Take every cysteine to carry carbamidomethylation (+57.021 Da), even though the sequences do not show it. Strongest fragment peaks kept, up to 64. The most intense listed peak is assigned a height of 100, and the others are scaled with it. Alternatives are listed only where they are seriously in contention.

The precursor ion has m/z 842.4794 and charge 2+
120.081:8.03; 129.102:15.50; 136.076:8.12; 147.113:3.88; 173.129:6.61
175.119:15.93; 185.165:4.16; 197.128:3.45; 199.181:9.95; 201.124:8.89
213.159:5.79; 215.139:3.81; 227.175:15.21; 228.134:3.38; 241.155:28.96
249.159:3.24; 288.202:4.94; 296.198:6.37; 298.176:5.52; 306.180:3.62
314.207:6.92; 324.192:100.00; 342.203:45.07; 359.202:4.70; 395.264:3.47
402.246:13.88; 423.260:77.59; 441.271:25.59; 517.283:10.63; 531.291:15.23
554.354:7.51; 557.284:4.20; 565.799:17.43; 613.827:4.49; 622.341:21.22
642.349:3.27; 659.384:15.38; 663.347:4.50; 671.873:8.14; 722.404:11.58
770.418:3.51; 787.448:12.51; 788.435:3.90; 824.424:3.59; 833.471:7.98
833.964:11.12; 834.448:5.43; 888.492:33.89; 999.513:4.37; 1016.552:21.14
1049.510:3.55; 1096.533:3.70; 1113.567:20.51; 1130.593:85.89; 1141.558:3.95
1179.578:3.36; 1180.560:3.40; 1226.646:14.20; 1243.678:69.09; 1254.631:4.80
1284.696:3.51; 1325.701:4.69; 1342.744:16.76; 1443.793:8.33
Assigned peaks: 175.119 = y1+ +R, 288.202 = y2+ +L, 402.246 = y3+ +N, 531.291 = y4+ +E, 659.384 = y5+ +K, 787.448 = y6+ +Q, 888.492 = y7+ +T, 1016.552 = y8+ +Q, 1130.593 = y9+ +N, 565.799 = y9++, 1243.678 = y10+ +I, 622.341 = y10++, 1342.744 = y11+ +V, 671.873 = y11++, 1443.793 = y12+ +T, 722.404 = y12++, 241.155 = b2+ +[Formyl]-VL, 342.203 = b3+ +T, 441.271 = b4+ +V, 554.354 = b5+ +I, 770.418 = y6-NH3+, 1113.567 = y9-NH3+, 557.284 = y9-NH3++, 1226.646 = y10-NH3+, 613.827 = y10-NH3++, 324.192 = b3-H2O+, 423.260 = b4-H2O+, 213.159 = a2+, 314.207 = a3+, 833.471 = prec-H2O++, 833.964 = prec-NH3++, 173.129 = internal TV-CO, 197.128 = internal LT-H2O, 201.124 = internal TV, 215.139 = internal LT, 228.134 = internal IN
Proposed peptide: [Formyl]-VLTVINQTQKENLR
P(correct): 90%
Alternative assignments: none
Monoisotopic mass: 1682.9315 Da
Error: +7.5 ppm
Intensity explained: 83%
Bonds covered: 12 of 13
Protein's organism: Mus musculus
Measured neutral mass: 1682.944 Da

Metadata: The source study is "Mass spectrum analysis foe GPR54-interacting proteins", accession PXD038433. The specimen is from Mus musculus. Conditions of this sample: strain: RAW264.7; material: macrophage cell line whole-cell lysate; time: 20 minutes; extract: anti-Gpr54 immunoprecipitation, on-bead tryptic digest. Proteolysis was carried out with trypsin. Acquired on Q Exactive with HCD.